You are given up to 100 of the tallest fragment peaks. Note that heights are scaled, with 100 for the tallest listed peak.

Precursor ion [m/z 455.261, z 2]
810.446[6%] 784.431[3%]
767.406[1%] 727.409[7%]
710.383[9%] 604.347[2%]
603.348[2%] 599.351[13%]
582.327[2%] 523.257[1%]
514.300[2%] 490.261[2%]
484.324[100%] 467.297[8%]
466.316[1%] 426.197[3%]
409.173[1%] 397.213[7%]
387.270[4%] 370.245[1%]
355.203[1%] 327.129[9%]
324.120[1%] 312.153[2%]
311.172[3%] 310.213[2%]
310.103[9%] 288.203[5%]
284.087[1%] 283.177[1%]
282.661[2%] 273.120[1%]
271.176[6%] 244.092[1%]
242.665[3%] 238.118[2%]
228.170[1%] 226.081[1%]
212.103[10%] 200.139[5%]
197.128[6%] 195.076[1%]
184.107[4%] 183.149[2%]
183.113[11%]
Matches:
1) [+26.0157]-VGQDPVLR [0.85]
2) something unlisted [0.15]
Calculated mass: 908.5080 Da | Explained intensity: 73% | Cleavages seen: 6 of 7 | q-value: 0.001
Annotated peaks: y4 = 484.32, y5 = 599.35, b2 = 183.11, y6-NH3 = 710.38, y4-NH3 = 467.30, y6 = 727.41, y2-NH3 = 271.18, internal-PV = 197.13, y2 = 288.20, y3 = 387.27, y7 = 784.43, y4++ = 242.67, b4 = 426.20, b3 = 311.17, internal-PVL = 310.21, internal-DPV = 312.15, y5-NH3 = 582.33, y7-NH3 = 767.41, a3 = 283.18, y4-H2O = 466.32, y6-H2O++ = 355.20, internal-QD = 244.09, y3-NH3 = 370.25, b4-NH3 = 409.17

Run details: Protease: trypsin. Fragmentation was carried out by HCD, with Q Exactive as the instrument.